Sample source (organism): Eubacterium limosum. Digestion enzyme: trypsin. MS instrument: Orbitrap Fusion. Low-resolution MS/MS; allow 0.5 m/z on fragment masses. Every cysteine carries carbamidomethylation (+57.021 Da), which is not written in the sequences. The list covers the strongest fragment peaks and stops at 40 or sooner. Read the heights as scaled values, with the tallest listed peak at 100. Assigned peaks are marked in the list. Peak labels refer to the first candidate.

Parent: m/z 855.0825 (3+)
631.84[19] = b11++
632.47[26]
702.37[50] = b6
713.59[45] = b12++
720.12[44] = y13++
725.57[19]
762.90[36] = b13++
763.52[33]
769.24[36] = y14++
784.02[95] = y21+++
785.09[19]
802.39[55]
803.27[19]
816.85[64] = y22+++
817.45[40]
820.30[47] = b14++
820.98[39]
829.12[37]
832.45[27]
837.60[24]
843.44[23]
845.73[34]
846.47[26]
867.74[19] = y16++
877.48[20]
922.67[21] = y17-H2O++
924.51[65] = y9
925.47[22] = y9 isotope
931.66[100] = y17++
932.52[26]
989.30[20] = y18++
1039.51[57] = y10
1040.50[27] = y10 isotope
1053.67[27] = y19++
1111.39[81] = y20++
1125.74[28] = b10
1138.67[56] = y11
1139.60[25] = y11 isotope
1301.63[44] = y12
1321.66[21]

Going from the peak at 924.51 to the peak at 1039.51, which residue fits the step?
A residue mass of 115.03, that of aspartate (D), matches the observed gap of 115.00.

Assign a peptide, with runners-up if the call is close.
{"DVKDEDKPVVHYVDGQSGTSPYK": "99%"}

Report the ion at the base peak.
It is y17++ at m/z 931.66: the last 17 residues (KPVVHYVDGQSGTSPYK), charge 2+.

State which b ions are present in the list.
b6, b10, b11, b12, b13 and b14.

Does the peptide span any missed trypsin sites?
1 skipped, after K3.

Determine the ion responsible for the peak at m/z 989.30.
The identity of the m/z 989.30 peak is y18++: the last 18 residues (DKPVVHYVDGQSGTSPYK), charge 2+.